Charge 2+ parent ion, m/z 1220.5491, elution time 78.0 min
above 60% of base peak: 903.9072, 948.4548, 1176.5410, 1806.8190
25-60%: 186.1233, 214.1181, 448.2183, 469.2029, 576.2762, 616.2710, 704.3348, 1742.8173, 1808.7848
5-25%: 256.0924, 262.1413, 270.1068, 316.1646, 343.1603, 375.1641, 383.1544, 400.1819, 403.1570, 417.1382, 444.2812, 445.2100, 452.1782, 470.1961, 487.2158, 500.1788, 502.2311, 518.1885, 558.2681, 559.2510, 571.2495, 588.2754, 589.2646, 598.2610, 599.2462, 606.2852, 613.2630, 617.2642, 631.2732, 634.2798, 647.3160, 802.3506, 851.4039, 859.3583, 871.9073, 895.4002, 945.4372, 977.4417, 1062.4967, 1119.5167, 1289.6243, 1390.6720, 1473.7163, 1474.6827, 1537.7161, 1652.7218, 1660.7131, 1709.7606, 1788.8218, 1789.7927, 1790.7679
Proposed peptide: NVEGSFPGDM[+15.9949]TIGGNPFGAQWDK
Certainty: 0.99
Mods: oxidation on M10
Elemental formula: C107H154N28O36S
Theoretical neutral mass: 2439.0801 Da
Matched intensity: 77%
Cleavages seen: 20 of 22
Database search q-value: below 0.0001
Protein: Light harvesting complex protein (LHCP7, D8LJH9)
Protein positions: 33-55
Residues the ladder does not order: N1-V2, D22-K23
Identified fragments: a2+ at 186.1233 | b2+ at 214.1181 | y2+ at 262.1413 | PGD internal at 270.1068 | b3+ at 343.1603 | b4-NH3+ at 383.1544 | b4+ at 400.1819 | y3+ at 448.2183 | b5-H2O+ at 469.2029 | b5+ at 487.2158 | PGDM[+15.9949]T internal at 518.1885 | y4-H2O+ at 558.2681 | y4-NH3+ at 559.2510 | y4+ at 576.2762 | a6+ at 606.2852 | b6-H2O+ at 616.2710 | PGDM[+15.9949]TI internal at 631.2732 | b6+ at 634.2798 | y5+ at 647.3160 | y6+ at 704.3348 | y7+ at 851.4039 | y17-CH4SO++ at 871.9073 | y17-NH3++ at 895.4002 | y17++ at 903.9072 | y18-CH4SO++ at 945.4372 | y8+ at 948.4548 | y18++ at 977.4417 | y9+ at 1062.4967 | y10+ at 1119.5167 | y11+ at 1176.5410 | y12+ at 1289.6243 | y13+ at 1390.6720 | y14-CH4SO+ at 1473.7163 | y14+ at 1537.7161 | y15+ at 1652.7218 | y16+ at 1709.7606 | y17-CH4SO+ at 1742.8173 | y17-NH3+ at 1789.7927 | y17+ at 1806.8190

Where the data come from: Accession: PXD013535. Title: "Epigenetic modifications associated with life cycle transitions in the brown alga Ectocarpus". The origin of the sample is Ectocarpus siliculosus. The sample: strain: Ec32; material: histones from isolated nuclei; extract: acid-extracted histones, SDS-PAGE gel band, protease digest. Peptides were produced with trypsin as the protease. Fragmentation: HCD; instrument: Q Exactive HF-X.